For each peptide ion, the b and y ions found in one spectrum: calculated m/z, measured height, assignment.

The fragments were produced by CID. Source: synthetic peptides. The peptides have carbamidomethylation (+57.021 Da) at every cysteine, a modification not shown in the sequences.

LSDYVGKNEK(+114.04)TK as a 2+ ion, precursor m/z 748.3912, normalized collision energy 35
248.160(4%) = y2
316.150(12%) = b3
459.754(8%) = y7++
479.214(9%) = b4
490.298(12%) = y3
503.746(1%) = b9++
509.288(6%) = y8++
578.282(10%) = b5
590.820(52%) = y9++
619.341(9%) = y4
624.815(2%) = b10++
635.304(3%) = b6
648.333(31%) = y10++
675.338(5%) = b11++
691.849(34%) = y11++
733.384(29%) = y5
763.398(2%) = b7
861.479(15%) = y6
877.441(2%) = b8
918.500(100%) = y7
1006.484(8%) = b9
1017.569(28%) = y8
1180.632(3%) = y9
1248.622(8%) = b10
1295.659(3%) = y10
1349.670(6%) = b11

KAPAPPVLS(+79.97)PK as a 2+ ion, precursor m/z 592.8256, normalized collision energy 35
200.139(5%) = b2
244.166(10%) = y2
297.192(1%) = b3
331.205(2%) = b7++
360.688(10%) = y6++
368.229(15%) = b4
387.747(1%) = b8++
409.215(46%) = y7++
411.164(4%) = y3
444.733(24%) = y8++
465.282(3%) = b5
471.246(4%) = b9++
493.260(100%) = y9++
519.773(4%) = b10++
524.248(5%) = y4
528.778(53%) = y10++
562.335(8%) = b6
661.403(3%) = b7
720.369(4%) = y6
774.487(3%) = b8
817.422(59%) = y7
888.459(10%) = y8
941.486(2%) = b9
985.512(44%) = y9
1038.538(5%) = b10
1056.549(16%) = y10

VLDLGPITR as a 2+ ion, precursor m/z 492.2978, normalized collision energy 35
213.160(23%) = b2
276.167(4%) = y2
328.187(33%) = b3
386.222(3%) = y7++
441.271(24%) = b4
442.764(8%) = y8++
486.303(32%) = y4
498.292(7%) = b5
543.325(71%) = y5
656.409(22%) = y6
708.429(3%) = b7
771.436(100%) = y7
809.477(2%) = b8
884.520(4%) = y8

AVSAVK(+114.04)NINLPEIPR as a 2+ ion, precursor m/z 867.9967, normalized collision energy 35
272.172(10%) = y2
329.182(2%) = b4
385.256(6%) = y3
428.250(2%) = b5
514.298(2%) = y4
611.351(100%) = y5
654.375(3%) = y10++
670.388(6%) = b6
675.872(1%) = b12++
703.909(6%) = y11++
724.435(15%) = y6
732.414(1%) = b13++
739.428(6%) = y12++
780.941(2%) = b14++
782.944(12%) = y13++
784.431(4%) = b7
832.478(2%) = y14++
838.478(24%) = y7
897.515(9%) = b8
951.562(8%) = y8
1011.558(7%) = b9
1065.605(18%) = y9
1124.642(45%) = b10
1307.743(10%) = y10
1350.738(4%) = b12
1406.811(2%) = y11
1463.822(19%) = b13
1560.874(1%) = b14

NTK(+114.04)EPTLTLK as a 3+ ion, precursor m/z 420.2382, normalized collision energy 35
147.113(3%) = y1
216.098(22%) = b2
229.622(4%) = b3++
237.668(4%) = y4++
260.197(4%) = y2
288.192(2%) = y5++
294.143(26%) = b4++
336.718(100%) = y6++
342.669(6%) = b5++
361.245(17%) = y3
393.193(10%) = b6++
401.239(41%) = y7++
449.735(4%) = b7++
458.236(6%) = b3
474.329(24%) = y4
500.259(6%) = b8++
522.308(91%) = y8++
556.801(3%) = b9++
572.832(35%) = y9++
575.376(8%) = y5
587.278(17%) = b4
672.429(38%) = y6
801.472(2%) = y7

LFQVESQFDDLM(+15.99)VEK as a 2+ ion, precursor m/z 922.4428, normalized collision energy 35
261.160(1%) = b2
276.155(4%) = y2
375.224(12%) = y3
389.218(17%) = b3
488.287(12%) = b4
522.259(19%) = y4
614.282(2%) = y10++
617.329(24%) = b5
635.343(12%) = y5
678.803(2%) = y11++
704.361(9%) = b6
728.337(2%) = y12++
750.370(20%) = y6
792.367(25%) = y13++
832.420(24%) = b7
865.397(49%) = y7
979.488(18%) = b8
1012.466(74%) = y8
1094.515(13%) = b9
1140.524(30%) = y9
1209.542(14%) = b10
1227.556(100%) = y10
1322.626(15%) = b11
1356.599(62%) = y11
1455.667(35%) = y12
1469.662(17%) = b12
1568.730(16%) = b13
1583.726(4%) = y13
1697.773(17%) = b14

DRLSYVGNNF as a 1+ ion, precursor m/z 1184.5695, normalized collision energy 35
734.383(1%) = b6
905.448(6%) = b8
1019.490(8%) = b9
1069.542(100%) = y9